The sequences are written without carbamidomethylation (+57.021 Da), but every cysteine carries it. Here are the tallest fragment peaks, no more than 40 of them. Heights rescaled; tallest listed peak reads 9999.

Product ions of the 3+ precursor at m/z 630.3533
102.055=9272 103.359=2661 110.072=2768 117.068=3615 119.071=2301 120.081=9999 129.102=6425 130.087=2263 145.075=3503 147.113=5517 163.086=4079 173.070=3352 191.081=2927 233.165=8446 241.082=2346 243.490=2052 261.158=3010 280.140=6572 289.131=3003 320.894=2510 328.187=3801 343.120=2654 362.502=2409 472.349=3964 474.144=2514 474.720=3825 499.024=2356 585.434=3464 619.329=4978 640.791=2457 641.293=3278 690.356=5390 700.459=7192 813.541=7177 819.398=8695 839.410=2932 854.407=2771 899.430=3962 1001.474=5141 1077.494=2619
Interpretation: AAHPELAEEGALDIVIIK
Chance of being right: 0.99
Lower-ranked matches: none
Matched intensity: 45%
Bond coverage: 9 of 17
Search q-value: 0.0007
Species: Physcomitrium patens
Precursor neutral mass: 1888.038 Da
Assigned peaks: 102.055 = imm E, 110.072 = imm H, 129.102 = y1-H2O, 130.087 = y1-NH3, 147.113 = y1, 280.140 = b3, 328.187 = internal DIV, 472.349 = y4, 474.720 = b9²⁺, 585.434 = y5, 690.356 = b7, 700.459 = y6, 813.541 = y7, 819.398 = b8

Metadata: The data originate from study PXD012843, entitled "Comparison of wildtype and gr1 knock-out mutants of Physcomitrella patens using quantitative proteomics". The sample under study is from Physcomitrium patens. The study asks how loss of the plastid/mitochondrial glutathione reductase GR1 affects the moss proteome and redox balance. Wild-type background (redox sensor line) and gr1 knockout protonema were metabolically labelled with 15N and mixed, under low light or after 1 h of high light, with one label swap per light condition. Recorded for this sample: material: protonema; treatment: low light; mixed genotypes: wild type background (plastid roGFP2 sensor line) and gr1 knockout. Protease: trypsin. The fragmentation method was HCD, and the measurements were made on Q Exactive.